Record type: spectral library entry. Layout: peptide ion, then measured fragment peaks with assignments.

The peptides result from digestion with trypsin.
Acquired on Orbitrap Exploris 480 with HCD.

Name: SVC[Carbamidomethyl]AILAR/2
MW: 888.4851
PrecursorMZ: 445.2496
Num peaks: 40
102.055 29
104.053 41
114.091 41
120.081 67
129.102 78
133.043 251 imm C(cam)
136.076 38
141.066 34
143.118 23
147.113 28
157.134 34 int. AI-28
159.077 24
159.113 999 a2
171.113 33
175.119 110 y1
185.128 26 int. AI
187.107 206 b2
200.138 35
202.108 22
204.080 91 int. C[Carbamidomethyl]A-28
229.130 22 y2-17
232.075 112 int. C[Carbamidomethyl]A
246.156 61 y2
256.130 28
327.166 27
342.212 27 y3-17
343.194 34
343.689 25 y6-17^2
345.158 71 int. C[Carbamidomethyl]AI
347.139 53 b3
352.199 116 y6^2
359.240 179 y3
373.218 35
472.323 264 y4
543.361 367 y5
591.324 61
686.359 27 y6-17
703.391 956 y6
720.364 30
777.388 122
Conf.: 99%